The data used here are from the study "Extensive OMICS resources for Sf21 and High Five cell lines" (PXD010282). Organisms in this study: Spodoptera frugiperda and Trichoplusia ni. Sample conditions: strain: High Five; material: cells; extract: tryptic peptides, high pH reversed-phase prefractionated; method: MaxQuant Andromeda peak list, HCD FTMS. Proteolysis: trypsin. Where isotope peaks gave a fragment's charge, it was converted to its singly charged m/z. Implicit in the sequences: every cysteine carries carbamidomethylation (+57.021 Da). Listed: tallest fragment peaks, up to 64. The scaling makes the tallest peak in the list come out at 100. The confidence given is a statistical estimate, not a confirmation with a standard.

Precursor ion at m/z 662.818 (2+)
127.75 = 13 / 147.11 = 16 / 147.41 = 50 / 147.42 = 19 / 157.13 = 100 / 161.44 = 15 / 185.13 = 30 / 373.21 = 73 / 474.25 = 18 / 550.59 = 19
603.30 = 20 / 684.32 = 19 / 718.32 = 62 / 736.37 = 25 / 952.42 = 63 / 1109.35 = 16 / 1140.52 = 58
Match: ALSTSFN[+0.9840]ETPEK
Estimated probability: 99%
Modified residues: deamidation on N7
Theoretical neutral mass: 1323.6194 Da
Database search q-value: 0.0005
From protein: 3-oxoacyl-[acyl-carrier-protein] synthase (LOC113491726, A0A7E5V8N6)
Location: 224-235
Neutral mass: 1323.621 Da
Residues whose order the peaks leave open: A1-L2, S3-T4, S5-F6, P10-E11
Annotated peaks: 147.11 y1 | 474.25 y4 | 603.30 y5 | 718.32 y6 | 1140.52 y10 | 185.13 b2 | 373.21 b4 | 952.42 b9 | 157.13 a2